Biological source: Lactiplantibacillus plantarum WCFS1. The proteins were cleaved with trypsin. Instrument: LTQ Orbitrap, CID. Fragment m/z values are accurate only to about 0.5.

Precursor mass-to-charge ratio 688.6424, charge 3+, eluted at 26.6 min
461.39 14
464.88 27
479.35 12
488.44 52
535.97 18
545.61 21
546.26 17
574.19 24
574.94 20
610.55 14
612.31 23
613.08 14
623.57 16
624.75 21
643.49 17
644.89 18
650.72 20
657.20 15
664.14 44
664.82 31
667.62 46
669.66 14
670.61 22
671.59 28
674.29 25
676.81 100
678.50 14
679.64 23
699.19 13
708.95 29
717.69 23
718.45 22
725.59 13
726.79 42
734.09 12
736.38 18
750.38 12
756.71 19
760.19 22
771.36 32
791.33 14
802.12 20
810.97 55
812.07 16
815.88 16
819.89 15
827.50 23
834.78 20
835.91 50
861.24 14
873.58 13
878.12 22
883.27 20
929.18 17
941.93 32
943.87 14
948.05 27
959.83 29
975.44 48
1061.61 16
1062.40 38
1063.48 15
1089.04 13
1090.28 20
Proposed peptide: YYVWSNEM(ox)PSSQSDGAVK
Confidence in the match: high, 90%
Calculated mass: 2062.8942 Da
Precursor error: +5.4 ppm
Matched intensity: 12%
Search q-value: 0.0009
Organism: Lactiplantibacillus plantarum
Neutral mass: 2062.905 Da
Labelled peaks:
y10^2+ 488.44
b5 699.19
y14^2+ 726.79
y8 791.33
y15^2+ 819.89
y10 975.44